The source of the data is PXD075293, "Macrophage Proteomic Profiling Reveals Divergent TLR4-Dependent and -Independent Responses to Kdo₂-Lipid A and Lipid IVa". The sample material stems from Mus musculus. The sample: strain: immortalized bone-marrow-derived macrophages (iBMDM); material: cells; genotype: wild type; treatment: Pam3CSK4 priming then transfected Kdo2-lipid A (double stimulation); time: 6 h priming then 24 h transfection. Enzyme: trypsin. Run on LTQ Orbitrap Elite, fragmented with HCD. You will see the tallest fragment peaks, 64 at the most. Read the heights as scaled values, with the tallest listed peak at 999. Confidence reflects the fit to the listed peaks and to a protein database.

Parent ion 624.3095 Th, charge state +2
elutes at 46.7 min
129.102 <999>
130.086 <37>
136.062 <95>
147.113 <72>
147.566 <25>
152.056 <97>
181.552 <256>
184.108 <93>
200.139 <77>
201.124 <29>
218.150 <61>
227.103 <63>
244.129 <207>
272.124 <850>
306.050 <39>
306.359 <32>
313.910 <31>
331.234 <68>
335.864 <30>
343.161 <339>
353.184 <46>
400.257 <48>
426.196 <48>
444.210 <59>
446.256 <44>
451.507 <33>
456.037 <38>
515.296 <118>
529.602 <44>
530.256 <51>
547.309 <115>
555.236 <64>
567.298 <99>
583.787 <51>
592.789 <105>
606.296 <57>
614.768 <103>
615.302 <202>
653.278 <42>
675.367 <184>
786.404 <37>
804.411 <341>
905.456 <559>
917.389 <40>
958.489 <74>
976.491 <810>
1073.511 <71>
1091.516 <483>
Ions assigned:
ion	m/z
a1	129.102
b2	272.124
y9	976.491
y8	905.456
y10	1091.516
y7	804.411
b3	343.161
a2	244.129
parent-H2O 2+	615.302
y6	675.367
y5	547.309
y2-H2O	200.139
y9-H2O	958.489
y1	147.113
y10-H2O	1073.511
y3	331.234
b5-H2O	555.236
y2	218.150
b4	444.210
b4-H2O	426.196
y4	446.256
b8	917.389
y7-H2O	786.404
y1-NH3	130.086
y2-NH3	201.124
Top hit: (cam)-VDATEQTDLAK (0.80)
Precursor neutral mass: 1246.604 Da